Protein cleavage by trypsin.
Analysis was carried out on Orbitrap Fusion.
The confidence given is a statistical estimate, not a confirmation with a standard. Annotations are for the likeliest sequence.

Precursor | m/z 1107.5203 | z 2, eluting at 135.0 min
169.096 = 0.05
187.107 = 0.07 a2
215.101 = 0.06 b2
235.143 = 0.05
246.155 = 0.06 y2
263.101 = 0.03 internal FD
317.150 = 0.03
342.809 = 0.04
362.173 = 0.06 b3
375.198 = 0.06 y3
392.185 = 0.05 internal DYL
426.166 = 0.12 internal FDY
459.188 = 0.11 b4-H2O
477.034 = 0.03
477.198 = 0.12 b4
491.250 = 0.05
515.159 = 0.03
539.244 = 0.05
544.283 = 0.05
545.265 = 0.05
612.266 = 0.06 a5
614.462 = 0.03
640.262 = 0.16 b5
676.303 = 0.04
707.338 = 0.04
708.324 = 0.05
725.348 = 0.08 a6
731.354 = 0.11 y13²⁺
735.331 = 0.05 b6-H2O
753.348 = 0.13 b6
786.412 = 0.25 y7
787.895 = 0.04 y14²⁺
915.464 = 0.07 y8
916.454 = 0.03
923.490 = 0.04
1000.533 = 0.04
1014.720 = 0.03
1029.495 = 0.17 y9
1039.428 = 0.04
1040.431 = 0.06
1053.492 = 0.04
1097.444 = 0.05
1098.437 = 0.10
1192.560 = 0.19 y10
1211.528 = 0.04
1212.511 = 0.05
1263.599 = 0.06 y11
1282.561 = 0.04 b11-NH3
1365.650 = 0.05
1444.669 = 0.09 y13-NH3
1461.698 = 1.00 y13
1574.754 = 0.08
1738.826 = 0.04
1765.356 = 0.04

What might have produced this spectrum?
- N[Deamidated]VFDYLPTAYNEPTNVEAR [very high]